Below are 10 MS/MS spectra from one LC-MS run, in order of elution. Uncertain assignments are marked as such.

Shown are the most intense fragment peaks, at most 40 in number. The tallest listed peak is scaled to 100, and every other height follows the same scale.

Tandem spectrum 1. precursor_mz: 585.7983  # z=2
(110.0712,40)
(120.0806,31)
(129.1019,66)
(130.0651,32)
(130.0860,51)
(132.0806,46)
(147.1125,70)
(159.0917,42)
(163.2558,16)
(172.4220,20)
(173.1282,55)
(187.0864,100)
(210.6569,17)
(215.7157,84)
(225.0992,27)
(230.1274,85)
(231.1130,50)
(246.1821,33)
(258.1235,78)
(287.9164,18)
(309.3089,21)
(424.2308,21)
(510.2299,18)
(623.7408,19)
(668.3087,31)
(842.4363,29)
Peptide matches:
1. AWASHKDEVK | moderate, 80%
Fragment matches:
- 110.0712: immonium H
- 129.1019: y1-H2O
- 130.0860: y1-NH3
- 147.1125: y1
- 159.0917: immonium W
- 230.1274: a2
- 246.1821: y2
- 258.1235: b2
- 424.2308: internal ASHK
- 510.2299: internal HKDE
- 842.4363: y7

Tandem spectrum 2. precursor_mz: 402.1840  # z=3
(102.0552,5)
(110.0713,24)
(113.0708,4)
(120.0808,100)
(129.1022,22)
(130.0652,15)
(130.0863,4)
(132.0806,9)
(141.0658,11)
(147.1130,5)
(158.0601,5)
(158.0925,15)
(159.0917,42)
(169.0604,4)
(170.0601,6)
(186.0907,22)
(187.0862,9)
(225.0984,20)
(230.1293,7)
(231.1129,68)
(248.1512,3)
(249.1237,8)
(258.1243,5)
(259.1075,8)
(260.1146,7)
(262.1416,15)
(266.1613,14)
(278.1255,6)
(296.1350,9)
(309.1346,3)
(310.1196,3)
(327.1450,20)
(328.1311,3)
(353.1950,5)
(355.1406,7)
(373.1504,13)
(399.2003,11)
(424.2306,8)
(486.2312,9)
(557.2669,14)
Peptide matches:
1. EFNAWASHKD | moderate, 80%
Fragment matches:
- 102.0552: a1
- 110.0713: immonium H
- 120.0808: immonium F
- 159.0917: immonium W
- 225.0984: internal SH
- 230.1293: internal AW-CO
- 249.1237: a2
- 258.1243: internal AW
- 259.1075: b2-H2O
- 262.1416: y2
- 266.1613: internal HK
- 278.1255: internal ASH-H2O
- 296.1350: internal ASH
- 353.1950: internal SHK
- 373.1504: b3-H2O
- 399.2003: y3
- 424.2306: internal ASHK
- 486.2312: y4
- 557.2669: y5

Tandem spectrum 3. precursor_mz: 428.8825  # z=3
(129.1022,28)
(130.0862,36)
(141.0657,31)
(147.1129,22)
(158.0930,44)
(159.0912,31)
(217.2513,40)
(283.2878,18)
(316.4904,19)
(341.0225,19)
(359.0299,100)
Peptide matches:
1. KEFVNEM(ox)MIK | low, 45%
2. KEFVNEMM(ox)IK | very low, 15%
Fragment matches (best match):
- 129.1022: y1-H2O
- 130.0862: y1-NH3
- 147.1129: y1

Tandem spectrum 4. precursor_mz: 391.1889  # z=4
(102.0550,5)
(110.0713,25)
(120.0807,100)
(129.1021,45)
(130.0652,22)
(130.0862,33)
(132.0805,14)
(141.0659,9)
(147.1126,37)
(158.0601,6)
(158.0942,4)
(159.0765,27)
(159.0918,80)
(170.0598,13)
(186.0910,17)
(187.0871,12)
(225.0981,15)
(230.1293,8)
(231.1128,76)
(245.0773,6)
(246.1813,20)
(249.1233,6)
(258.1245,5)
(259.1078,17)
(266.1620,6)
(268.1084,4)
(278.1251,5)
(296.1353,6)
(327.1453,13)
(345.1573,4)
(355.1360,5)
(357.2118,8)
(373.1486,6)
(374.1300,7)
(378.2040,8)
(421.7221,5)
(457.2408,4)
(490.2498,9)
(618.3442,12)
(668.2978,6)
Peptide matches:
1. EFN(deam)AWASHKDEVK | moderate, 75%
2. EFNAWASHKDEVK at M+1 | very low, 15%
Fragment matches (best match):
- 102.0550: a1
- 110.0713: immonium H
- 120.0807: immonium F
- 129.1021: y1-H2O
- 130.0862: y1-NH3
- 141.0659: internal AS-H2O
- 147.1126: y1
- 159.0765: internal AS
- 159.0918: immonium W
- 225.0981: internal SH
- 230.1293: internal AW-CO
- 245.0773: internal DE
- 246.1813: y2
- 249.1233: a2
- 258.1245: internal AW
- 259.1078: b2-H2O
- 266.1620: internal HK
- 278.1251: internal ASH-H2O
- 296.1353: internal ASH
- 327.1453: internal WAS-H2O
- 345.1573: internal WAS
- 357.2118: y3-H2O
- 373.1486: internal N(deam)AW
- 374.1300: b3-H2O
- 378.2040: y6 2+
- 421.7221: y7 2+
- 457.2408: y8 2+
- 490.2498: y4
- 618.3442: y5

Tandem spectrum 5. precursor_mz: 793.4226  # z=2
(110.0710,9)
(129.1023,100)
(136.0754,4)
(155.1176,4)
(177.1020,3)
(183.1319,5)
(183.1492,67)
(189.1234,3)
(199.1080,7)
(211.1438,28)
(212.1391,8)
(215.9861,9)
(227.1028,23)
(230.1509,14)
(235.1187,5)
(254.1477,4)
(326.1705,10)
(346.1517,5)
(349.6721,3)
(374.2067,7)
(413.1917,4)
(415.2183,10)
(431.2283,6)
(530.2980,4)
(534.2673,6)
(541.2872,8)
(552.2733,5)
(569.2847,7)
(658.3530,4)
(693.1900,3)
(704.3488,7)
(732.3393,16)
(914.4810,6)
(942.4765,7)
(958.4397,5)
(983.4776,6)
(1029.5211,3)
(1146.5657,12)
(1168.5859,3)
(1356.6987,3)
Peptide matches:
1. TKPIYGVQFHPEVA | high, 85%
Fragment matches:
- 110.0710: immonium H
- 136.0754: immonium Y
- 189.1234: y2
- 212.1391: b2-H2O
- 230.1509: b2
- 415.2183: y4
- 534.2673: y5-H2O
- 552.2733: y5
- 983.4776: y9
- 1146.5657: y10
- 1356.6987: y12

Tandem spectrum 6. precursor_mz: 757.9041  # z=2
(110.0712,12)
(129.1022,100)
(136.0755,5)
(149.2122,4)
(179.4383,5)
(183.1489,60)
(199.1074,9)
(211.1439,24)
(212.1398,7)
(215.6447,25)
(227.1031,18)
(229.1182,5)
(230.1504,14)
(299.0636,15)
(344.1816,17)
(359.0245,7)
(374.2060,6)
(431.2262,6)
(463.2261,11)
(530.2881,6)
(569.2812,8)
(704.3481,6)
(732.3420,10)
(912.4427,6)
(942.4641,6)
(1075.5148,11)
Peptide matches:
1. TKPIYGVQFHPEV | high, 85%
Fragment matches:
- 110.0712: immonium H
- 136.0755: immonium Y
- 212.1398: b2-H2O
- 229.1182: y2-H2O
- 230.1504: b2
- 344.1816: y3
- 374.2060: internal PIY
- 431.2262: internal PIYG
- 463.2261: y4-H2O
- 912.4427: y8
- 1075.5148: y9

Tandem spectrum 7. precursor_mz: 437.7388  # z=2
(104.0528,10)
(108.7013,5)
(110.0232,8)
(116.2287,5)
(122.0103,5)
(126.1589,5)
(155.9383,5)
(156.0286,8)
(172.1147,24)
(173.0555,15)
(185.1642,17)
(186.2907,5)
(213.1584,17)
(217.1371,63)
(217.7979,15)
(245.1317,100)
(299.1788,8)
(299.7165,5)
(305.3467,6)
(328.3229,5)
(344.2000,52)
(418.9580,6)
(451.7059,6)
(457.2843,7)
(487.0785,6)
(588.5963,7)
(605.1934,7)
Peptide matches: unknown

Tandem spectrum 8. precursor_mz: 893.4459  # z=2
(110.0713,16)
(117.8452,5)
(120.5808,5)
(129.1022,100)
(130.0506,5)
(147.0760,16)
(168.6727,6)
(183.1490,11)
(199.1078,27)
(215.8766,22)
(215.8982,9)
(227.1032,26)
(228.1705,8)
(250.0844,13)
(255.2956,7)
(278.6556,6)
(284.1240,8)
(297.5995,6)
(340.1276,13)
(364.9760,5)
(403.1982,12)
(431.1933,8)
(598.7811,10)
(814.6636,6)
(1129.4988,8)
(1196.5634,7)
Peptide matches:
1. KVPEGFEILAHSDICQ | low, 60%
Fragment matches:
- 110.0713: immonium H
- 130.0506: y1-NH3
- 147.0760: y1
- 228.1705: b2
- 250.0844: y2

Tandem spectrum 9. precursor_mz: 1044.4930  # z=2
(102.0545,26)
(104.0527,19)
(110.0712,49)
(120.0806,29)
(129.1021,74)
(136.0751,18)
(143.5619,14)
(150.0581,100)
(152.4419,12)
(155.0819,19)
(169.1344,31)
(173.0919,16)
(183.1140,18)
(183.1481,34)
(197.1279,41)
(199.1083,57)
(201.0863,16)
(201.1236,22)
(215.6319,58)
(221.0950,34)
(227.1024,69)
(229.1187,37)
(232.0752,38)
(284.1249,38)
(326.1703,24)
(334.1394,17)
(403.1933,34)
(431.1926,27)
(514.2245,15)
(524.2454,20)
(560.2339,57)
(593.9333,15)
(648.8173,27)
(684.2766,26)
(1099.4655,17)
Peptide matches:
1. VPEGFEILAHSDICQVEAM | very low, 30%
Fragment matches:
- 102.0545: immonium E
- 104.0527: immonium M
- 110.0712: immonium H
- 120.0806: immonium F
- 150.0581: y1
- 169.1344: a2
- 197.1279: b2
- 221.0950: y2
- 284.1249: internal PEG
- 326.1703: b3
- 334.1394: internal EGF
- 431.1926: y4-H2O
- 560.2339: y5-NH3

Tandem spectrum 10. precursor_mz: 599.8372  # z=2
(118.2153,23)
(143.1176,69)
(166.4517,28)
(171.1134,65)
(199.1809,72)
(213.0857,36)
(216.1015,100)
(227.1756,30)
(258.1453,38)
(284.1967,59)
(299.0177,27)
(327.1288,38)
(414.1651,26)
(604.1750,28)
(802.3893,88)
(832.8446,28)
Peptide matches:
1. GIILSGGPDIEK | moderate, 75%
Fragment matches:
- 143.1176: a2
- 171.1134: b2
- 199.1809: internal II-CO
- 213.0857: internal PD
- 227.1756: internal II
- 258.1453: y2-H2O
- 284.1967: b3
- 327.1288: internal GGPD
- 802.3893: y8

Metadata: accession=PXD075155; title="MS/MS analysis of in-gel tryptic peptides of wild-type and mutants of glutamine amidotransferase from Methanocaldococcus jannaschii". The material is from Methanocaldococcus jannaschii. The study asks which residues near Asn109 catalyse its conversion to a stable succinimide in Methanocaldococcus jannaschii glutamine amidotransferase (MjGATase). Wild-type and single and double point-mutant proteins were purified, digested in-gel with trypsin and analysed by LC-MS/MS. The goal was to measure the proportions of intact Asn109, succinimide and Asp/isoAsp forms. Purified protein run on 12% SDS-PAGE, band cut out, reduced with DTT, in-gel trypsin digestion, C18 desalting; nanoLC (PepMap C18, 25 cm) Q Exactive HF, positive mode, data-dependent top-15 HCD MS/MS. The sample: material: purified recombinant glutamine amidotransferase, in-gel tryptic peptides; genotype: D110N substitution. Proteins were digested with trypsin. Spectra were acquired on Q Exactive HF.